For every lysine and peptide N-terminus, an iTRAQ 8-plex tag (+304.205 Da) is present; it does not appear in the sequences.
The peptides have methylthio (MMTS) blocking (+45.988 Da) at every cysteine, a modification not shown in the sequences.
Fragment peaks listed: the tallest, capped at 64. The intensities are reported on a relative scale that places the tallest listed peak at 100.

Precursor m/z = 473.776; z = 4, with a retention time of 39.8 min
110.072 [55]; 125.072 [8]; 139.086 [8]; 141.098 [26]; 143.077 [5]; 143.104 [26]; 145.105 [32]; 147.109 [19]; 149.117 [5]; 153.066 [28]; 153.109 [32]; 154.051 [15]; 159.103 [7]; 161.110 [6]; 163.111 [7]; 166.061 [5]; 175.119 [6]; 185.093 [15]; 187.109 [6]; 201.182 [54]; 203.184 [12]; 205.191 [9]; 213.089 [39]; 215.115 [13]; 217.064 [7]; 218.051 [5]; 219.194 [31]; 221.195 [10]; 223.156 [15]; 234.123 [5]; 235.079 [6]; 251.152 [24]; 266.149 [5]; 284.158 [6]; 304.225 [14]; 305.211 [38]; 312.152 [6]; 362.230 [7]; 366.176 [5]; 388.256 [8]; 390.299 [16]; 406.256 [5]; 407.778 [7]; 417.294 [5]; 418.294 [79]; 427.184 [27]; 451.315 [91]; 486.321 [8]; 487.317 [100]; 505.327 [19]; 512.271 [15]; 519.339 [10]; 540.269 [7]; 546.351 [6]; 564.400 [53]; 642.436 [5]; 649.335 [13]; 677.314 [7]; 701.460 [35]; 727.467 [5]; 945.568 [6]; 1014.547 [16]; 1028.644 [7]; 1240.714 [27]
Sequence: ISM[Oxidation]PDVDLHLK
Probability correct: 99%
Alternative assignments: none
Modifications: oxidation on M3
Formula: C70[13C]14H142N20[15N]2O24S
Intensity explained: 47%
Bonds covered: 8 of 10
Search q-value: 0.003
Protein match: Neuroblast differentiation-associated protein AHNAK (AHNAK, Q09666)
Observed mass: 1891.075 Da
Stretches of unproven order: P4-D5, V6-D7
Fragment assignments: 487.317 is b2-H2O | 451.315 is y1 | 418.294 is b1 | 110.072 is Imm-H | 564.400 is y2 | 305.211 is tag ion | 701.460 is y3 | 1240.714 is y8 | 427.184 is PDVD internal | 505.327 is b2 | 390.299 is a1 | 407.778 is y4++ | 1028.644 is y6 | 312.152 is PDV internal | 366.176 is DLH internal

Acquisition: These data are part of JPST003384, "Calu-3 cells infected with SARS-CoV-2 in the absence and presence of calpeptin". Origin (species): Homo sapiens. Recorded for this sample: strain: Calu-3; material: cells. Peptides were produced with trypsin as the protease. Acquisition instrument: TripleTOF 5600.